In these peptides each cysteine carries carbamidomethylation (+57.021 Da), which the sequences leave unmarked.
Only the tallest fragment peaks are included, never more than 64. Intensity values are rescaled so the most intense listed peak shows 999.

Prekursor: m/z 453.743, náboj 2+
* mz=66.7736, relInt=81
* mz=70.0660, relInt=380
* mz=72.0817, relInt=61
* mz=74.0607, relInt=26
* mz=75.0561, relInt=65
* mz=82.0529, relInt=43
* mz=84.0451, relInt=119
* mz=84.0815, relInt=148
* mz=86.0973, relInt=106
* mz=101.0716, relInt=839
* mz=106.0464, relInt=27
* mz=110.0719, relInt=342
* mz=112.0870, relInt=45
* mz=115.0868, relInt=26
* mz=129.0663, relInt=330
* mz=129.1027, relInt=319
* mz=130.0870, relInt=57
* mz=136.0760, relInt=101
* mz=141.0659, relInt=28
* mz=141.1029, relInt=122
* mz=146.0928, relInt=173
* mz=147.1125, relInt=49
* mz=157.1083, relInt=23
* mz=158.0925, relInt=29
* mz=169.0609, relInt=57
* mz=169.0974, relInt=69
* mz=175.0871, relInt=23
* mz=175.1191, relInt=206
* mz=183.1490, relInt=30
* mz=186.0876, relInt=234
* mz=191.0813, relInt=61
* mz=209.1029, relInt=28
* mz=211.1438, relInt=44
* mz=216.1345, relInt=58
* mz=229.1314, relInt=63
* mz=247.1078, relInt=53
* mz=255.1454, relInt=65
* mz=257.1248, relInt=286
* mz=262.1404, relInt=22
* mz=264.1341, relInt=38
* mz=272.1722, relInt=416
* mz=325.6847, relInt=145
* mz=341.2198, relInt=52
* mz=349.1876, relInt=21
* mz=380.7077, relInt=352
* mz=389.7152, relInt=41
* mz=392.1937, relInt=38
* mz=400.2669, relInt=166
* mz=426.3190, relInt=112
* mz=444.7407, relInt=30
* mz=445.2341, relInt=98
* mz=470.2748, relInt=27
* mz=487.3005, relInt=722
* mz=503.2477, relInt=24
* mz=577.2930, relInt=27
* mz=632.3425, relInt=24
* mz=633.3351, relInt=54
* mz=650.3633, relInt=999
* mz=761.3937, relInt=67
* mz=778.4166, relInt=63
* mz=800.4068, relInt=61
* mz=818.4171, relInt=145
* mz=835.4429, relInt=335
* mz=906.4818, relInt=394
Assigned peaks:
| m/z | ion |
|---|---|
| 70.0660 | imm P |
| 84.0451 | imm Q-NH3 |
| 84.0815 | imm K-NH3 |
| 101.0716 | a2 |
| 112.0870 | imm R-NH3 |
| 129.0663 | b2 |
| 136.0760 | imm Y |
| 157.1083 | y1-H2O |
| 158.0925 | y1-NH3 |
| 175.1191 | y1 |
| 186.0876 | internal GQ |
| 216.1345 | internal SK |
| 229.1314 | a3 |
| 255.1454 | y2-NH3 |
| 257.1248 | b3 |
| 272.1722 | y2 |
| 325.6847 | y5^2+ |
| 380.7077 | y6-H2O^2+ |
| 389.7152 | y6^2+ |
| 400.2669 | y3 |
| 444.7407 | p-H2O^2+ |
| 445.2341 | p-NH3^2+ |
| 470.2748 | y4-NH3 |
| 487.3005 | y4 |
| 633.3351 | y5-NH3 |
| 650.3633 | y5 |
| 761.3937 | y6-NH3 |
| 778.4166 | y6 |
| 818.4171 | y7-NH3 |
| 835.4429 | y7 |
| 906.4818 | p |
Possible peptides:
* AGQYSKPR, 0.99
Mods: none | Formula: C39H63N13O12 | Bond coverage: 7 of 7 | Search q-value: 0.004 | Protein: Phospho-2-dehydro-3-deoxyheptonate aldolase (aroH2, A0ABY3Z8L0) | Residues: 114-121 | Specificity: one end was not made by the enzyme | Residues whose order the peaks leave open: none

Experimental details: organism=Streptomyces rimosus subsp. rimosus. Conditions of this sample: material: cells. Protease for the digest: trypsin. The instrument in this experiment was Q Exactive HF. Fragment peaks have been charge-reduced to 1+ wherever their charge could be determined.